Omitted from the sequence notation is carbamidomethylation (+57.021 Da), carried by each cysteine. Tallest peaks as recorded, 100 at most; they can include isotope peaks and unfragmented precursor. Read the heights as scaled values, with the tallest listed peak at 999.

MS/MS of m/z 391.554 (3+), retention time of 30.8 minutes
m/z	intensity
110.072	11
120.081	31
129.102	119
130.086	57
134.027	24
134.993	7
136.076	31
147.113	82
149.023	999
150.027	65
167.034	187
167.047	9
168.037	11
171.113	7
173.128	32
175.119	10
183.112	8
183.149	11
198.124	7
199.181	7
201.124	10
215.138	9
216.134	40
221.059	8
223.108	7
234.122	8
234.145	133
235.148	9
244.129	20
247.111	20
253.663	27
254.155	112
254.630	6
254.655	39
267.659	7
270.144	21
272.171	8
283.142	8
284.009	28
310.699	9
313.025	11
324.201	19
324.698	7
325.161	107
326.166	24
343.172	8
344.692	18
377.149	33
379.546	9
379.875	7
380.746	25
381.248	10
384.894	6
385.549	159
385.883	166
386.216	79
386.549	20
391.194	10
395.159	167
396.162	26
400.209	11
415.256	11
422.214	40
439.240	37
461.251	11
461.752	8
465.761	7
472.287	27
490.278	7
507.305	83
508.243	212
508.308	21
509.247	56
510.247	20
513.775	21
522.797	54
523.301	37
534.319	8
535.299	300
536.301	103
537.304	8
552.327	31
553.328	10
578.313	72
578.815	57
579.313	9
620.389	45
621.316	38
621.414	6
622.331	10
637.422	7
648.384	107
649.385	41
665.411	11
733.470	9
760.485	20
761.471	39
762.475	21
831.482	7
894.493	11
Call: QGRPIILCSK via the M+1 peak 0.70; else Q(+0.98)GRPIILCSK 0.20
Either deamidation, or the instrument picked a heavier isotope.
Protein: Glutamine--fructose-6-phosphate aminotransferase [isomerizing] 2 (GFPT2, O94808) | Protein positions: 614-623 | Precursor neutral mass: 1171.640 Da (M+1 peak)
Ions assigned for the leading candidate: 535.299 (b5-17), 385.883 (precursor-17(3+) 13C), 385.549 (precursor-17(3+)), 234.145 (y2), 129.102 (y1-18), 648.384 (b6-17), 325.161 (b3-17), 536.301 (b5-17 13C), 147.113 (y1), 386.216 (precursor-17(3+) 13C2), 130.086 (y1-17), 649.385 (b6-17 13C), 422.214 (b4-17), 216.134 (y2-18), 761.471 (b7-17), 439.240 (b4), 377.149 (y3-17), 552.327 (b5), 380.746 (b7-18(2+)), 326.166 (b3-17 13C), 762.475 (b7-17 13C), 760.485 (b7-18), 386.549 (precursor-17(3+) 13C3), 324.201 (b6-18(2+)), 461.251 (b8-17(2+)), 665.411 (b6), 553.328 (b5 13C), 381.248 (b7-18(2+) 13C), 235.148 (y2 13C), 534.319 (b5-18), 537.304 (b5-17 13C2), 461.752 (b8-17(2+) 13C), 267.659 (b5-18(2+)), 324.698 (b6-17(2+))

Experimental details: Organism of origin: Homo sapiens. Digested with trypsin. How were the ions fragmented? By HCD.